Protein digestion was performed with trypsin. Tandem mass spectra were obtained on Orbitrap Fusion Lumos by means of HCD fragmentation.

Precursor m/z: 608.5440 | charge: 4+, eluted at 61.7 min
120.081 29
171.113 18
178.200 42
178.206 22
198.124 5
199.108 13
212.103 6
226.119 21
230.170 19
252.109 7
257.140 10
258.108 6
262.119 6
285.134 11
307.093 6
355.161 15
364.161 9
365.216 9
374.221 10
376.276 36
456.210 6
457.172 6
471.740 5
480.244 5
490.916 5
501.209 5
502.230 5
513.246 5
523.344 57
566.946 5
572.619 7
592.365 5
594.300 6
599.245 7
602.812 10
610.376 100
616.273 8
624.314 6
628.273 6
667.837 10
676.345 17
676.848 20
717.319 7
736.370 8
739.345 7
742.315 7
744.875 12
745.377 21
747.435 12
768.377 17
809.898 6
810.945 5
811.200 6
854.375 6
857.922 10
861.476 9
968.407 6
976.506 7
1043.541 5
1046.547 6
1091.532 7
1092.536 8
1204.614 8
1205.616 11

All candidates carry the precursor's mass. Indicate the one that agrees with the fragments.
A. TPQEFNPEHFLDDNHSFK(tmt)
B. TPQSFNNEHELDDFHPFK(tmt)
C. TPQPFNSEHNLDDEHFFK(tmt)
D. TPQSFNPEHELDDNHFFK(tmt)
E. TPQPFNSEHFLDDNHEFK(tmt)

A, TPQEFNPEHFLDDNHSFK(tmt).

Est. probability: 0.99
Fragment ions: 376.276 (y1), 523.344 (y2), 610.376 (y3), 747.435 (y4), 374.221 (y4 2+), 861.476 (y5), 976.506 (y6), 1091.532 (y7), 1204.614 (y8), 602.812 (y8 2+), 676.345 (y9 2+), 744.875 (y10 2+), 857.922 (y12 2+), 199.108 (b2), 456.210 (b4), 717.319 (b6), 592.365 (y3-H2O), 365.216 (y4-H2O 2+), 480.244 (y6-NH3 2+), 594.300 (y8-NH3 2+), 667.837 (y9-NH3 2+), 171.113 (a2), 198.124 (internal PQ-CO), 212.103 (internal NP), 226.119 (internal PQ), 252.109 (internal NH), 257.140 (internal HF-CO), 258.108 (internal QE), 262.119 (internal FN), 285.134 (internal HF), 355.161 (internal PQE), 364.161 (internal PEH), 502.230 (internal PQEF), 513.246 (internal HFLD), 616.273 (internal PQEFN), 624.314 (internal PEHFL), 739.345 (internal PEHFLD), 120.081 (immonium F), 230.170 (cleaved tag), 676.848 (y9 2+ isotope), 745.377 (y10 2+ isotope), 1092.536 (y7 isotope), 1205.616 (y8 isotope)